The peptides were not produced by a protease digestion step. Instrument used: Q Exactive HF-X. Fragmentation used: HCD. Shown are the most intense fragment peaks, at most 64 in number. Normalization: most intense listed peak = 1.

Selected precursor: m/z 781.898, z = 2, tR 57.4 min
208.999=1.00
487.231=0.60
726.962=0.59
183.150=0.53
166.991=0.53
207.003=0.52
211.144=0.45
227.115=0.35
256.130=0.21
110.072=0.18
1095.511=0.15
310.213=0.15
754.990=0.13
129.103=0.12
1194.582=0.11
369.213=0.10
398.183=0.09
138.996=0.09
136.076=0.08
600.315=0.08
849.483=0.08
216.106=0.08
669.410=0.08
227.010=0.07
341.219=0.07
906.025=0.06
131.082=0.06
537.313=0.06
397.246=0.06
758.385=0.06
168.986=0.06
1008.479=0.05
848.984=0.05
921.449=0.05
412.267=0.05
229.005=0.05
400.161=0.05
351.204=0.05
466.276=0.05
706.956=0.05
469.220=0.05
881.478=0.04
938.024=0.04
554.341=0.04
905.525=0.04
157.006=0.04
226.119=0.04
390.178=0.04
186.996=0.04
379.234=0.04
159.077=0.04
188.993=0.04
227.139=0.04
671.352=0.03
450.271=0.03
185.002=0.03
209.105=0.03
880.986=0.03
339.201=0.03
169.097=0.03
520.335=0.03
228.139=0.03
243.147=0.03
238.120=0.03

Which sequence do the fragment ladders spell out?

Precursor (2+) at m/z 781.898: neutral mass 1561.781 Da.

y series, C-terminal end first, starting from the mass of water plus a proton (19.018):
y2 227.115: +208.097 = a gap that could be A + H
y3 390.178: +163.063 = Y
y4 487.231: +97.053 = P
y5 600.315: +113.084 = L/I
y6 671.352: +71.037 = A
y7 758.385: +87.033 = S
y8 921.449: +163.064 = Y
y9 1008.479: +87.030 = S
y10 1095.511: +87.032 = S
y11 1194.582: +99.071 = V
Mass difference, last y ion to MH+: 368.21 = a gap of unknown composition

The b ladder begins at 1.007 (a proton) and is read from the N-terminus:
b2 159.077: +158.070 = a gap that could be A + S, or G + T
b3 256.130: +97.053 = P
b4 369.213: +113.083 = L/I

The steps fix {158.070}PLVSSYSALPY{208.097}, where a mass stands for residues that they leave open. Leu and Ile weigh the same, so both are written L.

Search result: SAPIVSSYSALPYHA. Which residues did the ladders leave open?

158.070: SA, 158.069 by calculation
208.097: HA, 208.096 by calculation
Whole peptide: calculated 1561.778 Da, measured 1561.781.

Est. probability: 99%
Annotated peaks: 110.072: H immonium, 131.082: a2, 136.076: Y immonium, 159.077: b2, 209.105: y2-H2O, 227.115: y2, 238.120: b3-H2O, 256.130: b3, 310.213: int. PIV, 341.219: a4, 351.204: b4-H2O, 369.213: b4, 390.178: y3, 397.246: int. PIVS, 398.183: int. PYH, 450.271: b5-H2O, 469.220: y4-H2O, 487.231: y4, 600.315: y5, 671.352: y6, 758.385: y7, 921.449: y8, 1008.479: y9, 1095.511: y10, 1194.582: y11